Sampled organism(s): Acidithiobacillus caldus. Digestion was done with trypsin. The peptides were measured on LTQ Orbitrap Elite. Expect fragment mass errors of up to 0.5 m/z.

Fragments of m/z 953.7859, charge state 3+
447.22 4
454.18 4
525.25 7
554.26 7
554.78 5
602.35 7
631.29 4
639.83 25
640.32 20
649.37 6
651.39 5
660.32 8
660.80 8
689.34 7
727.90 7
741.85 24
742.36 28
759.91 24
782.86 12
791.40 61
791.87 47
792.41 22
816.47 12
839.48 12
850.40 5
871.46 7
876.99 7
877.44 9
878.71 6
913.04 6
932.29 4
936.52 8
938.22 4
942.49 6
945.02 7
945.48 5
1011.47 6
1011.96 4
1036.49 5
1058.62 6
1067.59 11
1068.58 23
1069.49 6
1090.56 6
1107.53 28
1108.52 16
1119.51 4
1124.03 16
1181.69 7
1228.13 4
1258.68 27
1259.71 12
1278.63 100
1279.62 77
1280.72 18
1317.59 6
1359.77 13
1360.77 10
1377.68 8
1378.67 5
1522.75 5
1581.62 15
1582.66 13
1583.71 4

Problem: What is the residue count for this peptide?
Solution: 23 amino acid residues.

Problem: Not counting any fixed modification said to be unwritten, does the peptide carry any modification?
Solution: Yes, carbamidomethylation on C21.

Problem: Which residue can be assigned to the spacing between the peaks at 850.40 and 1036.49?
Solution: That is a gap of 186.09, so it matches tryptophan (W) (residue mass 186.08).

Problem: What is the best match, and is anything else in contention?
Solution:
  EYRHTYWAPDYVPLDSDILAC[+57.0215]FK 0.99

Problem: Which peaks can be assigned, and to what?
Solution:
- y3, 454.18
- y4, 525.25
- y11++, 639.83
- b10++, 660.32
- y12++, 689.34
- b11++, 741.85
- b12++, 791.40
- b6, 850.40
- y15++, 876.99
- y8-NH3, 936.52
- b15-H2O++, 945.02
- b7, 1036.49
- y9, 1068.58
- y9 iso1, 1069.49
- b8-NH3, 1090.56
- b8, 1107.53
- b8 iso1, 1108.52
- y10, 1181.69
- y11, 1278.63
- y11 iso1, 1279.62
- y12-H2O, 1359.77
- y12-H2O iso1, 1360.77
- y12, 1377.68
- y12 iso1, 1378.67
- y13-H2O, 1522.75
- b12, 1581.62
- b12 iso1, 1582.66

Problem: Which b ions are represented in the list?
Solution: b6, b7, b8, b10, b11 and b12.

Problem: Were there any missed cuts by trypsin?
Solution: The count is 1, after R3.

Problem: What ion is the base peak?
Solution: It is y11 at m/z 1278.63: the last 11 residues (PLDSDILACFK), charge 1+.